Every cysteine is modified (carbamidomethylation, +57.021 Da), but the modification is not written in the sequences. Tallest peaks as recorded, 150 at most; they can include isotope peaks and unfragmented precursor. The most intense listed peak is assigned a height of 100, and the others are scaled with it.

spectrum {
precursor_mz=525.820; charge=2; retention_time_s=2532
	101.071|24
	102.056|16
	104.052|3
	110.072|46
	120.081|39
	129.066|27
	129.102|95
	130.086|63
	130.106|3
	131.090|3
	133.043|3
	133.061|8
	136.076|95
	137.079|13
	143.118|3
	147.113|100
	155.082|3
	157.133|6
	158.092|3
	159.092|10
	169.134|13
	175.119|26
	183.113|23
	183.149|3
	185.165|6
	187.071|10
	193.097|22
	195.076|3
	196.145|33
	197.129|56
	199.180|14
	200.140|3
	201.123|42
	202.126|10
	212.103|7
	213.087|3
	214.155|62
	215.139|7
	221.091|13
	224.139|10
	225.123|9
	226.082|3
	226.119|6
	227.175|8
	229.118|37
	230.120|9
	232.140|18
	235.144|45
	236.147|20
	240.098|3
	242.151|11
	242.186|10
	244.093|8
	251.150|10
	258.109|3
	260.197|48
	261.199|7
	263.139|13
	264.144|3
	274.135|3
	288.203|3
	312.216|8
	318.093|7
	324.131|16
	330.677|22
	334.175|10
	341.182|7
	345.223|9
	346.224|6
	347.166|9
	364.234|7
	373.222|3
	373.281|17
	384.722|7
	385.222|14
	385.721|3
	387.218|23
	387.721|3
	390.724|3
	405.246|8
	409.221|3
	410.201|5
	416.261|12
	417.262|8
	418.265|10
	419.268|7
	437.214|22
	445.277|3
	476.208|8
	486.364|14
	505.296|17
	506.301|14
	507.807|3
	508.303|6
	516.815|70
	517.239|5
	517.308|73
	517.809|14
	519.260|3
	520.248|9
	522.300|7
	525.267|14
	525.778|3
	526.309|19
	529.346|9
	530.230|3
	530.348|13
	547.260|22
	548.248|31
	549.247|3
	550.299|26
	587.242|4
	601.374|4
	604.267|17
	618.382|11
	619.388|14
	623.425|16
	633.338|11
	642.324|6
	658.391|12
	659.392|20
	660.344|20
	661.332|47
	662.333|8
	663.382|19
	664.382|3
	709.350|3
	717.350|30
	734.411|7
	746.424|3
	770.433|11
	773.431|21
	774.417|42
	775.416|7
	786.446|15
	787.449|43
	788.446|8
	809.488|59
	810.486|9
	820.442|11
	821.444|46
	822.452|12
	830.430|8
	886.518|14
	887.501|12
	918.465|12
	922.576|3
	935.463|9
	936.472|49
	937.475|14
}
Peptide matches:
* QIGEHLLLK | 99%
Molecular formula: C48H83N13O13
Explained intensity: 47%
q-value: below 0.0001
Order not shown by the fragments: G3-E4
Explained peaks:
| m/z | ion |
|---|---|
| 101.071 | a1 |
| 102.056 | Imm-E |
| 110.072 | Imm-H |
| 129.102 | y1-H2O |
| 130.086 | y1-NH3 |
| 130.106 | y1-H2O iso1 |
| 131.090 | y1-NH3 iso1 |
| 147.113 | y1 |
| 187.071 | GE internal |
| 199.180 | LL-CO internal |
| 214.155 | a2 |
| 224.139 | b2-H2O |
| 225.123 | b2-NH3 |
| 227.175 | LL internal |
| 242.151 | b2 |
| 242.186 | y2-H2O |
| 251.150 | HL internal |
| 260.197 | y2 |
| 261.199 | y2 iso1 |
| 274.135 | b5-H2O++ |
| 312.216 | y5++ |
| 324.131 | GEH internal |
| 330.677 | b6-H2O++ |
| 364.234 | HLL internal |
| 373.281 | y3 |
| 387.218 | b7-H2O++ |
| 387.721 | b7-H2O++ iso1 |
| 405.246 | y7++ |
| 410.201 | b4-H2O |
| 437.214 | IGEH internal |
| 486.364 | y4 |
| 516.815 | p-H2O++ |
| 517.308 | p-NH3++ |
| 517.809 | p-NH3++ iso1 |
| 547.260 | b5-H2O |
| 548.248 | b5-NH3 |
| 549.247 | b5-NH3 iso1 |
| 623.425 | y5 |
| 660.344 | b6-H2O |
| 661.332 | b6-NH3 |
| 662.333 | b6-NH3 iso1 |
| 773.431 | b7-H2O |
| 774.417 | b7-NH3 |
| 775.416 | b7-NH3 iso1 |
| 809.488 | y7 |
| 810.486 | y7 iso1 |
| 886.518 | b8-H2O |
| 887.501 | b8-NH3 |
| 922.576 | y8 |
Probably co-isolated: YVQELAAVR/2 at m/z 524.79, with y1 175.119, b2 263.139, y3 345.223, y4 416.261, y5 529.346, y6 658.391, y7 786.446

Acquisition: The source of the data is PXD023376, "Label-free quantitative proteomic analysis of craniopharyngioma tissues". Origin (species): Homo sapiens. Proteins were subjected to digestion with trypsin. The instrument in this experiment was Q Exactive Plus; ions were fragmented by HCD.